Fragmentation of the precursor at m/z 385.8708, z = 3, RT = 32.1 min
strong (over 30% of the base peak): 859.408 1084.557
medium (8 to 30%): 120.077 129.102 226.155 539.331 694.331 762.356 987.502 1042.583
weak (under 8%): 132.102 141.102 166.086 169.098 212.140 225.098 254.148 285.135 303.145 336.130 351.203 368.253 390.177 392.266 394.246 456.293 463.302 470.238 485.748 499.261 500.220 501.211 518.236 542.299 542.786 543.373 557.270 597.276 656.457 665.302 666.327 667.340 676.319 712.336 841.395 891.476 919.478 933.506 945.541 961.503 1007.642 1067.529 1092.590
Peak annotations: y(1) 166.086; y(2) 303.145; y(3) 390.177; y(4) 518.236; y(5) 665.302; y(6) 762.356; y(7) 859.408; y(8) 987.502; y(9) 1084.557; y(9)²⁺ 542.786; b(2) 169.098; b(4) 394.246; y(2)-H2O 285.135; y(4)-H2O 500.220; y(4)-NH3 501.211; y(7)-H2O 841.395; y(9)-NH3 1067.529; a(2) 141.102; internal-SH 225.098; internal-PK 226.155; internal-PPFQ 470.238; internal-PPFQS 557.270; internal-PFQSH 597.276; internal-PPFQSH 694.331
Rank 1: APKPPFQSHF
Estimated probability: 0.99
PTMs: none | Monoisotopic mass: 1154.5873 Da | Precursor error: +2.8 ppm | Cleavages seen: 9 of 9 | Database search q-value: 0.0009 | Protein's organism: Homo sapiens | Neutral mass: 1154.591 Da | Stretches of unproven order: none

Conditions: The sample under study is from Homo sapiens. The sample: strain: C1R.B*07:02; material: B-lymphoblastoid cells; genotype: transfected with HLA-B*07:02; treatment: uninfected; extract: HLA class I peptides immunopurified with W6/32 antibody; fraction: pool 6. The peptides under study were measured in the absence of a protease digestion step. Measured on Q Exactive.